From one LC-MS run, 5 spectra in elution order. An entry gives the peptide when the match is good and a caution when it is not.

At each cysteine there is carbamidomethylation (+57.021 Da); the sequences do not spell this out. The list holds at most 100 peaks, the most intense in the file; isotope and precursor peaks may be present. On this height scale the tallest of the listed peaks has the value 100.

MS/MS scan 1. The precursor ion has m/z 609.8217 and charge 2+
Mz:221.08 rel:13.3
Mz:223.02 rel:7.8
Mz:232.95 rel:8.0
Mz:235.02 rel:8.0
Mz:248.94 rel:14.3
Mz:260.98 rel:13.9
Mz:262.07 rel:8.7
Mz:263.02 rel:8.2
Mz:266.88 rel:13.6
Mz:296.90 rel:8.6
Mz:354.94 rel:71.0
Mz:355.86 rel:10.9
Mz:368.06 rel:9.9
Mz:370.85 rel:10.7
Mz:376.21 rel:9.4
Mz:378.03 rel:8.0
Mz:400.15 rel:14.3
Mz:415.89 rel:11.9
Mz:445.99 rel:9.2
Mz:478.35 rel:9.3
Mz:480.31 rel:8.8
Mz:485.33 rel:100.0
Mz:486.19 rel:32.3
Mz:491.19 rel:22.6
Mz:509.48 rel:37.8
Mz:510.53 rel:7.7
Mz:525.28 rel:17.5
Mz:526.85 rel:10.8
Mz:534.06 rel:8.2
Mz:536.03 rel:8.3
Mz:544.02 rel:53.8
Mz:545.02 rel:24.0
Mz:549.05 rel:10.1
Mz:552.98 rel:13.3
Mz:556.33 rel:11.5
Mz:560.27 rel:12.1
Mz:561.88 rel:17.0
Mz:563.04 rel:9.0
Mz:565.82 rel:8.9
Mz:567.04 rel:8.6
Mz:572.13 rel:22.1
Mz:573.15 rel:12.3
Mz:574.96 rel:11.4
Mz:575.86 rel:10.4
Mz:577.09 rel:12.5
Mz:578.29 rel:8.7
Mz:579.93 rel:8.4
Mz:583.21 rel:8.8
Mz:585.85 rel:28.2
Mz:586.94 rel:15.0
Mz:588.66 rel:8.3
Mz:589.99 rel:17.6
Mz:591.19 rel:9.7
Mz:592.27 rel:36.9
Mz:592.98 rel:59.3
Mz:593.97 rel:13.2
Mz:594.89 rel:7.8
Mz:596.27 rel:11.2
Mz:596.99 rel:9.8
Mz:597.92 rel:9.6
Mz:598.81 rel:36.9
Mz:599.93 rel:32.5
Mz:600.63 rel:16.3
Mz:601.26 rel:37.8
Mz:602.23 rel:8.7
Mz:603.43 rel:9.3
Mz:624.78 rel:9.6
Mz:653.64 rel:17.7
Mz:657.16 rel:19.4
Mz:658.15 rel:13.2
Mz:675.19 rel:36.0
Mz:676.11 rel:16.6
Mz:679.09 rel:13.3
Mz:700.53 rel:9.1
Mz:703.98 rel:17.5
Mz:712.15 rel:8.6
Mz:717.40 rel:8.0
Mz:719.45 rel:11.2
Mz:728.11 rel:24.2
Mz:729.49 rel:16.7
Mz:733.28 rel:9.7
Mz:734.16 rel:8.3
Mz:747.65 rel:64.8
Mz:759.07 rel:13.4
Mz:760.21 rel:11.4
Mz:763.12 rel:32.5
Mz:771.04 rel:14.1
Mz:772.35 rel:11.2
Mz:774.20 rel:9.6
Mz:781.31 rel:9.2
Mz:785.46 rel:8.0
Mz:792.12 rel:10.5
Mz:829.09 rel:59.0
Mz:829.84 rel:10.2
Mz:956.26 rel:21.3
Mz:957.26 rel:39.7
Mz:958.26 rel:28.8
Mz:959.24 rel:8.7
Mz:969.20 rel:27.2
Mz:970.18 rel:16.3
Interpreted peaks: 544.02 [y5] | 675.19 [b6] | 728.11 [y7] | 545.02 [y5 isotope] | 491.19 [b4] | 956.26 [y9] | 657.16 [y6] | 676.11 [b6 isotope] | 600.63 [parent-H2O++] | 260.98 [y2] | 235.02 [a2] | 378.03 [b3]
Best match: YVDIAIPAN(deam)NK (likely, 70%) / YVDIAIPANN(deam)K (unlikely, 30%)
The doubt is over which residue is modified.
Observed mass: 1217.629 Da

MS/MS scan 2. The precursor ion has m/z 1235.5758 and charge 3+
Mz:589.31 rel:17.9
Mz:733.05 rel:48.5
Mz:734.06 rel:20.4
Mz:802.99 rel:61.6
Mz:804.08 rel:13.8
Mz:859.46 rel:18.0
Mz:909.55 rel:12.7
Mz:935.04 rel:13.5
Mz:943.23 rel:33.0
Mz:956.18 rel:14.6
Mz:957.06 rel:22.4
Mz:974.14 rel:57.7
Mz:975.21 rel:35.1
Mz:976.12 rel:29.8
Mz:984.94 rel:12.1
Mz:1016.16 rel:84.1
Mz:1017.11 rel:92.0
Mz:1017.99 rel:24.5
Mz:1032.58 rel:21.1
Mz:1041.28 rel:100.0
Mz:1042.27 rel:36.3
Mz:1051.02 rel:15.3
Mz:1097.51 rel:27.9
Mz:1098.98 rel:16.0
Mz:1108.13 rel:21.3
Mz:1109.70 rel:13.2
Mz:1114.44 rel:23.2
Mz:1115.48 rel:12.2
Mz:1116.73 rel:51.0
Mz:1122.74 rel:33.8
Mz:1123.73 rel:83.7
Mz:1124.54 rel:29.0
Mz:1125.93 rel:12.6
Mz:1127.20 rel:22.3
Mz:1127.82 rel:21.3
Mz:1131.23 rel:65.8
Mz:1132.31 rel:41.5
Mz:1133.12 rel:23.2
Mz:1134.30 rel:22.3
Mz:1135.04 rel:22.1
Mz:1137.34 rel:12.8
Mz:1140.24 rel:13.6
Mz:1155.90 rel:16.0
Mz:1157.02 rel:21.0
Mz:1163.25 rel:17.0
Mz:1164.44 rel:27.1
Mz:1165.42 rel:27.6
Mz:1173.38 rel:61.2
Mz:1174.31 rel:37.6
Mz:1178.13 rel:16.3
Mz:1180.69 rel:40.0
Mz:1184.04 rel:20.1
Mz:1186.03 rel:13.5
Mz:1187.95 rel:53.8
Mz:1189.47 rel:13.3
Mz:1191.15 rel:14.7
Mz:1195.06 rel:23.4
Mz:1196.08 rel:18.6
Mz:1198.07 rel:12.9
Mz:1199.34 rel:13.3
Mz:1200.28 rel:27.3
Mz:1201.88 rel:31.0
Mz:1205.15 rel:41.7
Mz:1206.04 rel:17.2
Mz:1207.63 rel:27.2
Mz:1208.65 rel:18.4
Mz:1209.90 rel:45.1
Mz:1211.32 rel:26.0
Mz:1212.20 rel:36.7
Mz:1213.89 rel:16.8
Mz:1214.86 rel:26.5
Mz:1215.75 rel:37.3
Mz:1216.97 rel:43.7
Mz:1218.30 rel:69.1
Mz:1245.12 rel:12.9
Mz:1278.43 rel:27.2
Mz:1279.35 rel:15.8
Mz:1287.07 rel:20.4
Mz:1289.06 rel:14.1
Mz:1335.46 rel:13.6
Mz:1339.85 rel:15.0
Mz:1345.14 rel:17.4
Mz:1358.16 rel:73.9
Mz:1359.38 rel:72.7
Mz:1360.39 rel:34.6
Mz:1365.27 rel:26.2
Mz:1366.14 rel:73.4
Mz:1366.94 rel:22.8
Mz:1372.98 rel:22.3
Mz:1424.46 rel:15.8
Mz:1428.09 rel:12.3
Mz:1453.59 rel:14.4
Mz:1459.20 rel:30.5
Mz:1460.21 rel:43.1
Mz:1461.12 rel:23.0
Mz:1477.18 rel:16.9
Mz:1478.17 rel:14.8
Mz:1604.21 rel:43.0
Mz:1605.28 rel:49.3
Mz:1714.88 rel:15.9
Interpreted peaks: 1016.16 [y9] | 1123.73 [y21++] | 1358.16 [y13] | 1366.14 [y26++] | 1131.23 [y10] | 802.99 [b7 or y15++] | 974.14 [b9] | 733.05 [y6] | 1132.31 [y10 isotope] | 1180.69 [y22++] | 975.21 [b9 isotope] | 1459.20 [b14] | 1278.43 [b25-H2O++] | 957.06 [b9-NH3] | 734.06 [y6 isotope] | 1345.14 [b26++] | 1051.02 [b20++] | 956.18 [b9-H2O] | 1289.06 [y24++] | 909.55 [y17++] | 1428.09 [b28-H2O++]
Best match: APYQNTQGNPGESDPNN(deam)TTIFVGGLDPSVSDDQLR (unlikely, 30%) / APYQNTQGNPGESDPNNTTIFVGGLDPSVSDDQLR as its M+1 isotope (unlikely, 25%) / APYQNTQGNPGESDPN(deam)NTTIFVGGLDPSVSDDQLR (unlikely, 15%) / anything else (unlikely, 30%)
Observed mass: 3703.706 Da

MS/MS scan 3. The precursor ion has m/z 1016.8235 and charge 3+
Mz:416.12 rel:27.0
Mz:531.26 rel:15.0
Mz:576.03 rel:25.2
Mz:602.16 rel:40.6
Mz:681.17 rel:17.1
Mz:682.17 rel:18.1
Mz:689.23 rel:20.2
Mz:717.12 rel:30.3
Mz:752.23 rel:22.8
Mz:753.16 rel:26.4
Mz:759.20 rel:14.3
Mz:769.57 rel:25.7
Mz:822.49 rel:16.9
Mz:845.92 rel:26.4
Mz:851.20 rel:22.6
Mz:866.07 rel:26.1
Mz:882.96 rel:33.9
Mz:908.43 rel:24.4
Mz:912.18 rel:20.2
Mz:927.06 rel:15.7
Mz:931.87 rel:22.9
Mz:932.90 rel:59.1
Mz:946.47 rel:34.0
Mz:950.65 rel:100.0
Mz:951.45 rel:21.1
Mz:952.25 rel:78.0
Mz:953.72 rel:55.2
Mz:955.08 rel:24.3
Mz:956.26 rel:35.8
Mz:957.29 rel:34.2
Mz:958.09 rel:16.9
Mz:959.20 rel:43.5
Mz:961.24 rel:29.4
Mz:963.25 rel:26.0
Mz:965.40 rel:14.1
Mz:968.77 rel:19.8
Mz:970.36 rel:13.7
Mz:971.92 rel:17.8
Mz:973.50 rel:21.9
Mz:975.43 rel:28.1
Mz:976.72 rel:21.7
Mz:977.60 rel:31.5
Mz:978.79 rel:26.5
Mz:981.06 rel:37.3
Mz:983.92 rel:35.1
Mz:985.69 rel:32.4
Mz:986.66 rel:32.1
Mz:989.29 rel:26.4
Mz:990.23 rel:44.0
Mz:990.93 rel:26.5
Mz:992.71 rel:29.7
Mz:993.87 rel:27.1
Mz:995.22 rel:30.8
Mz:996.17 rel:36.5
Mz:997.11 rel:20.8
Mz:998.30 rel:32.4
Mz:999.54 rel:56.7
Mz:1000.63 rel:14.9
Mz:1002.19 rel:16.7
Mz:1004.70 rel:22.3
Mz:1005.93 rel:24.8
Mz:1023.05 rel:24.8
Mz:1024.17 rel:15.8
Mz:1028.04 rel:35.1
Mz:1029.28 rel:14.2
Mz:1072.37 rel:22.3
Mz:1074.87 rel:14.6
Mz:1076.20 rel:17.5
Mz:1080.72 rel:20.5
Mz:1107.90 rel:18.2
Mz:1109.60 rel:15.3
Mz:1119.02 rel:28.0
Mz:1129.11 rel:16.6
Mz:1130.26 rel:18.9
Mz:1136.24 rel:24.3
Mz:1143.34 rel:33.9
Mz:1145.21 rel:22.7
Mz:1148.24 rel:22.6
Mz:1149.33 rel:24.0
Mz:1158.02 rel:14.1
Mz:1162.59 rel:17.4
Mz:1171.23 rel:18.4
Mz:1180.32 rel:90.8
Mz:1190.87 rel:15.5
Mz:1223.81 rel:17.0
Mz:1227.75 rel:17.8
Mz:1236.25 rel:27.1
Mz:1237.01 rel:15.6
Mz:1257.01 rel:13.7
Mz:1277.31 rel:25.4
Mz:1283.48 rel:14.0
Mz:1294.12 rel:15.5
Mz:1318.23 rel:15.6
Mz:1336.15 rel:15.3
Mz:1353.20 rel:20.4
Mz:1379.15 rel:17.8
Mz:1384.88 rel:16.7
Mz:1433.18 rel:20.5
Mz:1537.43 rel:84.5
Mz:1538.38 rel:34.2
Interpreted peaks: 1180.32 [y21++] | 952.25 [y17++] | 956.26 [b16++] | 908.43 [y9 or y16++] | 752.23 [y7] | 681.17 [y6 or y13-H2O++]
Best match: LDSFLITNQISNYCNQIN(deam)GVAGQSFSR as its M+1 isotope (possible, 40%) / anything else (possible, 60%)
Observed mass: 3047.449 Da (M+1 peak)

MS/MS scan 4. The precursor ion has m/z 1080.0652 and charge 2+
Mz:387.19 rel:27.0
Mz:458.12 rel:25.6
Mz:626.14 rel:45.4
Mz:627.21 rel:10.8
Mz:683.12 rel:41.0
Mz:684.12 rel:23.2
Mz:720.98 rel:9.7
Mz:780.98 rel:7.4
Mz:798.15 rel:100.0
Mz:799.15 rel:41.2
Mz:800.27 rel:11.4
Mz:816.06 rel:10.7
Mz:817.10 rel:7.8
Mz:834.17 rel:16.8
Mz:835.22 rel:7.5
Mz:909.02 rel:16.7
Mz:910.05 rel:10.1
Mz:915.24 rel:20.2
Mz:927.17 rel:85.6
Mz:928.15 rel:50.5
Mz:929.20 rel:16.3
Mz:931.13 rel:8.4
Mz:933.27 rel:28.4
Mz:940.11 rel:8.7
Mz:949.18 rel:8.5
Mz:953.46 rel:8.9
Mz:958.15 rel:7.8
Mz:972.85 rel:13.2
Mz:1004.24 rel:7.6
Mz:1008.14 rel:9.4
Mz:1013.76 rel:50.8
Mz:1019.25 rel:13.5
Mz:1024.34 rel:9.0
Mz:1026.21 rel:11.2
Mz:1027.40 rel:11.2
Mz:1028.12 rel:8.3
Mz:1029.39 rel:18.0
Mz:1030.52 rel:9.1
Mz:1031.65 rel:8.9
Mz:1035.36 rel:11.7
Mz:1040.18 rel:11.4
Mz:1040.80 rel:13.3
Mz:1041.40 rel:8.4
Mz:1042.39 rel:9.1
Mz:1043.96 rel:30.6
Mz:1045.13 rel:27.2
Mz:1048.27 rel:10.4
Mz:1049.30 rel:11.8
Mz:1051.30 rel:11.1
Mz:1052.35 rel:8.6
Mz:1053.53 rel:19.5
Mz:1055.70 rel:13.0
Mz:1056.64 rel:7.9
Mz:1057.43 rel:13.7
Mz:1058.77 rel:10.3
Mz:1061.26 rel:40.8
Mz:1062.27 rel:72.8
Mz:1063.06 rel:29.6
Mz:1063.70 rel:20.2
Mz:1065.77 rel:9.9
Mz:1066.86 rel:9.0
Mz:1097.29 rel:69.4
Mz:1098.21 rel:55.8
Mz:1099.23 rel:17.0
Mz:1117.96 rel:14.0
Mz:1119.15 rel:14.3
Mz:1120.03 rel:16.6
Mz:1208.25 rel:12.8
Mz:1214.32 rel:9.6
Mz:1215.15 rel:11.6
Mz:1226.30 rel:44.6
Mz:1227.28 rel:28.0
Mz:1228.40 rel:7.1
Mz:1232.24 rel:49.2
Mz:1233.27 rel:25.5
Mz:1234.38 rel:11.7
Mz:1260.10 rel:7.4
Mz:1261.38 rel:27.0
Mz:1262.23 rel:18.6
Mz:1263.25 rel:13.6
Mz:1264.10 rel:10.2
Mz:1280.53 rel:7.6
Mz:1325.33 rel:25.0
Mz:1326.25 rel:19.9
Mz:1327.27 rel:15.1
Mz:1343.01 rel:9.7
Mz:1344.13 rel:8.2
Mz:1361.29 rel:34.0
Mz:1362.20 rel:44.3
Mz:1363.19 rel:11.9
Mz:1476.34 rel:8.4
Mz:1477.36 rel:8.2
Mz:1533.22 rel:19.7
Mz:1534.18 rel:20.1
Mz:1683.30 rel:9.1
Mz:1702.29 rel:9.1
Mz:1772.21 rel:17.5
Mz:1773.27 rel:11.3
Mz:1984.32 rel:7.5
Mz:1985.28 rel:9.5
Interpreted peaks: 798.15 [y8] | 927.17 [y9] | 1062.27 [b9] | 1097.29 [y11] | 1098.21 [y11 isotope] | 928.15 [y9 isotope] | 1232.24 [b11] | 626.14 [y6] | 1226.30 [y12] | 799.15 [y8 isotope] | 683.12 [y7] | 1361.29 [b12] | 933.27 [b8] | 1227.28 [y12 isotope] | 458.12 [y4] | 1233.27 [b11 isotope] | 1325.33 [y13] | 684.12 [y7 isotope] | 915.24 [b8-H2O] | 1326.25 [y13 isotope] | 834.17 [b7] | 1119.15 [b10] | 972.85 [y18++] | 1040.18 [y10] | 627.21 [y6 isotope] | 816.06 [b7-H2O] | 720.98 [b6] | 1214.32 [b11-H2O] | 1476.34 [b13] | 1477.36 [b13 isotope] | 835.22 [b7 isotope]
Best match: ITYVEDIVEGLEN(deam)GPAALVR (confident, 98%)
Error: +0.0 ppm
Observed mass: 2158.116 Da

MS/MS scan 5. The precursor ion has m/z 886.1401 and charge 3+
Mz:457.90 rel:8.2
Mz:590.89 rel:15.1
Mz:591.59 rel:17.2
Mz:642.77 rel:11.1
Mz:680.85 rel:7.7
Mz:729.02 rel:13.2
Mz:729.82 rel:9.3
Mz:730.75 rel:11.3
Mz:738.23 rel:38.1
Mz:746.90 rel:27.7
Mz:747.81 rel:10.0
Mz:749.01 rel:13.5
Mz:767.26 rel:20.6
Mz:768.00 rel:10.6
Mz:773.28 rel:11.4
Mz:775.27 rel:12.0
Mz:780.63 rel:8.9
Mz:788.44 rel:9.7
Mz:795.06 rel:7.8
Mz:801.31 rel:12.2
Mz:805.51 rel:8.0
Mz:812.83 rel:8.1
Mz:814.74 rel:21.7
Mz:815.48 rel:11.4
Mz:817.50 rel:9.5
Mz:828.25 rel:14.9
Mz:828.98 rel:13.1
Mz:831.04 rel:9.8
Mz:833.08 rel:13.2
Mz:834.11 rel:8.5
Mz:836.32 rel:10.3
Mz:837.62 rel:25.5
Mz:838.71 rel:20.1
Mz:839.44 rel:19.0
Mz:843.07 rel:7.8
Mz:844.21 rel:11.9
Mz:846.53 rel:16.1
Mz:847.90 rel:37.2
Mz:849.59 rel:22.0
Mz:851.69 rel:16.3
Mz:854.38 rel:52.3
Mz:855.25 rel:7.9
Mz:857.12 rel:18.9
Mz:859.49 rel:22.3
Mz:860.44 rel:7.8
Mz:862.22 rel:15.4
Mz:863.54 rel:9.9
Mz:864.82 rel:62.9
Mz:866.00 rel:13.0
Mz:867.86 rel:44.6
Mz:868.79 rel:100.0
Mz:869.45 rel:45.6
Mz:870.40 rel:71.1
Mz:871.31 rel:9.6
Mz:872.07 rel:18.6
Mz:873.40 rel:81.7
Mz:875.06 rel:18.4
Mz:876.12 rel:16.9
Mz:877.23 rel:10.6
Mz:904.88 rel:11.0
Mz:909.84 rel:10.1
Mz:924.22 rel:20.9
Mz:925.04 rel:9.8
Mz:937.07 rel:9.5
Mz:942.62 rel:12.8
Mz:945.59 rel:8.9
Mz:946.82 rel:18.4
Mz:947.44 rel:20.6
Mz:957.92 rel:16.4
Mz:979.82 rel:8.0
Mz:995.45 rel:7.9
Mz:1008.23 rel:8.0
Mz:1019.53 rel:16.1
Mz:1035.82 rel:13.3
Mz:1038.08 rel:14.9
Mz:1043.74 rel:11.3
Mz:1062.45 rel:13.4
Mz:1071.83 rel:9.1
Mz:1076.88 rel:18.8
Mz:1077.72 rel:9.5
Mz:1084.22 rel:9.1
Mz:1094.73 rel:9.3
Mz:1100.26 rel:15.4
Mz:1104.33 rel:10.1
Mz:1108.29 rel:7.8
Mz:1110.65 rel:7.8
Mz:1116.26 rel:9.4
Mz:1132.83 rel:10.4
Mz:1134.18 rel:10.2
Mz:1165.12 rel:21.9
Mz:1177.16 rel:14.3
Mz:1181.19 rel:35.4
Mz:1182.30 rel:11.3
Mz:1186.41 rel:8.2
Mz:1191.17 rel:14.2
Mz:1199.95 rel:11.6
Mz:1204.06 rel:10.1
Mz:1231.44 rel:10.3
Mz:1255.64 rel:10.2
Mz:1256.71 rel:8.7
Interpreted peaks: 873.40 [b16++] | 746.90 [y14++] | 872.07 [y16++] | 1255.64 [b23++] | 945.59 [y17++] | 457.90 [b8++]
Best match: SRPVVDLFYSPITPDGFFLLSASK (possible, 50%) / SRPVVDLFYSPITPDGFFLISASK (possible, 50%)
Leucine and isoleucine cannot be told apart here.
Observed mass: 2655.398 Da

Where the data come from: The digest was prepared with trypsin. For these spectra the fragmentation method was CID. Fragment tolerance: 0.5 m/z.